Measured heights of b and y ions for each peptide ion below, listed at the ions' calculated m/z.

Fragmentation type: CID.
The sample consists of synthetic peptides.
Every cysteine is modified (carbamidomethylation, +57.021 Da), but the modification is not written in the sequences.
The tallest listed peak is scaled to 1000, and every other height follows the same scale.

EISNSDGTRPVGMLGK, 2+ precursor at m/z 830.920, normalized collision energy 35
243.134   59 b2
317.218   118 y3
330.166   29 b3
429.255   59 y8(2+)
444.209   235 b4
448.259   29 y4
480.723   59 b9(2+)
505.280   118 y5
508.289   235 y10(2+)
529.249   323 b10(2+)
531.241   88 b5
565.803   59 y11(2+)
604.349   118 y6
607.294   59 b12(2+)
609.319   177 y12(2+)
646.268   177 b6
666.340   294 y13(2+)
672.814   88 b13(2+)
701.401   382 y7
703.289   88 b7
709.856   1000 y14(2+)
729.356   88 b14(2+)
757.867   177 b15(2+)
766.398   676 y15(2+)
804.337   294 b8
857.503   88 y8
958.550   59 y9
960.438   147 b9
1015.572   588 y10
1130.599   235 y11
1156.559   147 b11
1213.581   29 b12
1217.631   118 y12
1331.674   29 y13
1344.621   147 b13
1418.706   265 y14
1457.705   147 b14
1514.727   177 b15

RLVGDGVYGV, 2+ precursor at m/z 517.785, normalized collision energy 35
175.108   230 y2
270.192   20 b2
338.171   750 y3
369.261   130 b3
426.282   20 b4
430.735   130 b8(2+)
437.239   30 y4
459.246   340 b9(2+)
494.261   150 y5
541.309   70 b5
598.331   20 b6
609.288   10 y6
666.309   110 y7
697.399   1000 b7
765.378   30 y8
860.462   680 b8
917.484   180 b9

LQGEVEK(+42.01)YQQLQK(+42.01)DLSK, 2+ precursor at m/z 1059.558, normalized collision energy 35
299.171   10 b3
347.229   130 y3
428.214   20 b4
462.256   150 y4
501.285   30 y8(2+)
527.282   100 b5
623.309   70 b10(2+)
632.361   270 y5
656.325   50 b6
679.851   50 b11(2+)
743.880   200 b12(2+)
760.420   260 y6
796.420   30 y12(2+)
826.430   80 b7
828.933   140 b13(2+)
845.954   50 y13(2+)
873.504   520 y7
886.447   40 b14(2+)
910.475   190 y14(2+)
938.986   40 y15(2+)
942.989   150 b15(2+)
986.505   110 b16(2+)
989.494   330 b8
1001.563   510 y8
1003.015   140 y16(2+)
1117.552   200 b9
1129.621   480 y9
1245.611   150 b10
1292.684   1000 y10
1358.695   270 b11
1462.790   30 y11
1486.754   210 b12
1591.833   30 y12
1656.859   130 b13
1771.886   240 b14
1876.965   30 y15
1884.970   50 b15
1972.002   20 b16

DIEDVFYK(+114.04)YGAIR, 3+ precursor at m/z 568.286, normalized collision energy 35
175.119   40 y1
229.118   180 b2
288.203   60 y2
290.166   20 y5(2+)
358.161   40 b3
359.240   80 y3
411.235   170 y6(2+)
416.262   310 y4
473.188   80 b4
492.767   160 y7(2+)
562.767   30 b8(2+)
579.325   290 y5
615.835   50 y9(2+)
644.298   110 b9(2+)
672.809   20 b10(2+)
673.349   300 y10(2+)
708.328   40 b11(2+)
719.325   80 b6
737.870   1000 y11(2+)
764.870   30 b12(2+)
794.412   70 y12(2+)
821.463   40 y6
882.388   60 b7
984.526   10 y7
1124.526   20 b8

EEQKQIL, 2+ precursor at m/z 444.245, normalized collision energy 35
132.102   792 y1
245.186   458 y2
258.127   42 b4(2+)
259.092   167 b2
315.203   250 y5(2+)
322.156   42 b5(2+)
373.245   292 y3
378.698   958 b6(2+)
379.724   542 y6(2+)
387.151   208 b3
501.340   708 y4
515.246   42 b4
629.398   333 y5
643.305   292 b5
756.389   1000 b6

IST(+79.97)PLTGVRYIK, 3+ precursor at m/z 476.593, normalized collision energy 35
201.123   70 b2
368.229   20 y6(2+)
382.137   100 b3
418.753   40 y7(2+)
423.260   10 y3
503.260   10 b9(2+)
523.821   1000 y9(2+)
579.361   20 y4
584.792   20 b10(2+)
592.274   60 b5
614.328   150 y10(2+)
641.334   20 b11(2+)
657.844   890 y11(2+)
735.451   10 y6
836.499   10 y7

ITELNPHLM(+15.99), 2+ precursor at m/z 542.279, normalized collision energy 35
166.053   10 y1
215.139   260 b2
279.137   40 y2
314.150   30 y5(2+)
344.182   210 b3
416.196   110 y3
435.213   80 y7(2+)
457.266   230 b4
459.756   10 b8(2+)
485.737   340 y8(2+)
513.249   1000 y4
571.309   320 b5
627.292   630 y5
740.376   470 y6
805.420   20 b7
869.419   900 y7
918.504   20 b8
970.466   150 y8

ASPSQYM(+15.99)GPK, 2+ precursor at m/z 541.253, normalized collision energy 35
462.218   1000 y8(2+)
505.734   20 y9(2+)
611.286   10 y5
923.429   30 y8

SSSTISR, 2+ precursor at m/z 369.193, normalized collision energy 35
175.119   528 y1
262.151   236 y2
325.677   42 y6(2+)
363.151   417 b4
375.235   153 y3
476.235   333 b5
563.315   1000 y5
650.347   28 y6